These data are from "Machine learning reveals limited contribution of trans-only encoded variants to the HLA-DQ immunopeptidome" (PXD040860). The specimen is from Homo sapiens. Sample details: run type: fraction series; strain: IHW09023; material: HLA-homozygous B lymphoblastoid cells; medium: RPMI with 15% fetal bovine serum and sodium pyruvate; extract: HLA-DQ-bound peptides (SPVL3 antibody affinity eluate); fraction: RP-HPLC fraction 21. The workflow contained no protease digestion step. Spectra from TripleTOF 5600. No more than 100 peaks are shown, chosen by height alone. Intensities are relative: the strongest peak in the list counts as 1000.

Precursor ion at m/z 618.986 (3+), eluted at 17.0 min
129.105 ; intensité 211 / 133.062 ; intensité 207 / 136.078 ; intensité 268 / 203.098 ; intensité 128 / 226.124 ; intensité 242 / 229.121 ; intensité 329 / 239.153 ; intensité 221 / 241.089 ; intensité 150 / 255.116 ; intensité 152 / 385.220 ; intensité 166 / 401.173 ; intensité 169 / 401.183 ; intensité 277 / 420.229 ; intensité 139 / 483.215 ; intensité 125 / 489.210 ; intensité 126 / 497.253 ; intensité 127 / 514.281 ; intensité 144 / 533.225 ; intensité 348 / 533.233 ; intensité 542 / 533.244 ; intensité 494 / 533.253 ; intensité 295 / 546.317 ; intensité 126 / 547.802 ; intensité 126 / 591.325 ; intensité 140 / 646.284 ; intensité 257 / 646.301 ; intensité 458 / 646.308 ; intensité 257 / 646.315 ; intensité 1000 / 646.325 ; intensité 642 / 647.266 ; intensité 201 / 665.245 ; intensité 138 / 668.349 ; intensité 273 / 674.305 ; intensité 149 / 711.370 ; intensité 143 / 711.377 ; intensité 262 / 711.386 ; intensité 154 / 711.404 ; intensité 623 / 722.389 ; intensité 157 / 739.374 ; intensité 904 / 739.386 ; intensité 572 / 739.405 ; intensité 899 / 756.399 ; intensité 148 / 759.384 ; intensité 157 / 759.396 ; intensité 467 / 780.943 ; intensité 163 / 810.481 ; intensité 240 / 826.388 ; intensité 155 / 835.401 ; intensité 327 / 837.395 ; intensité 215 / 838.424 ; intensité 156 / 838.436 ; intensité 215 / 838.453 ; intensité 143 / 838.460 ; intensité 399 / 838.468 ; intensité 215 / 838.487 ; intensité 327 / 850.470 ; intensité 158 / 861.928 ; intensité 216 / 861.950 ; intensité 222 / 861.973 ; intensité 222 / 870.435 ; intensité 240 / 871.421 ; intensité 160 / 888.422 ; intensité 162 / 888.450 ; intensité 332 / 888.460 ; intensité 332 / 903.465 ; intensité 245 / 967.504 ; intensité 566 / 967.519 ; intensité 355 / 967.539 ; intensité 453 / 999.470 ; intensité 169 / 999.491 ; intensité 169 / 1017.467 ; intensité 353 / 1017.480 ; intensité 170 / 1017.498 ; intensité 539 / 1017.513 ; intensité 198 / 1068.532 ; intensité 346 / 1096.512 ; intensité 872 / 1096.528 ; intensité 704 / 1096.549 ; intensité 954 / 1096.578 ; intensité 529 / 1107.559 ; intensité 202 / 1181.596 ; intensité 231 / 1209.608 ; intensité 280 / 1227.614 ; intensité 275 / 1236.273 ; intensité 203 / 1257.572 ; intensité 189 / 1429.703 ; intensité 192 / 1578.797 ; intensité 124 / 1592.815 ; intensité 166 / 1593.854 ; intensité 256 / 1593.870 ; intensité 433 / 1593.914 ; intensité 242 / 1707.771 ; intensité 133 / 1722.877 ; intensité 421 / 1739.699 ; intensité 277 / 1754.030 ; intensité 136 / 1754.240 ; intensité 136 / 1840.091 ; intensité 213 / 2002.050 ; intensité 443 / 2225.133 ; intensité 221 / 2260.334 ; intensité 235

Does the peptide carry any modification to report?
No, there is none to report.

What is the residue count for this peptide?
17 residues in total.

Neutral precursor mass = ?
1853.936 Da, calculated as (m/z − 1.00728) × 3.

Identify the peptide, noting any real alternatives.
{"ARAQSPGAVEEILDREN": "near certain, 99%"}

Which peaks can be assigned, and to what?
133.062	y1+
533.233	y4+
646.315	y5+
759.396	y6+
888.450	y7+
1017.480	y8+
514.281	b5+
668.349	b7+
739.386	b8+
838.453	b9+
967.504	b10+
1096.528	b11+
1209.608	b12+
1593.854	b15+
1722.877	b16+
861.950	b16++
401.173	y3-NH3+
870.435	y7-H2O+
871.421	y7-NH3+
999.470	y8-H2O+
497.253	b5-NH3+
711.386	a8+
385.220	int. LDR

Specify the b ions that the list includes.
b5, b7, b8, b9, b10, b11, b12, b15 and b16.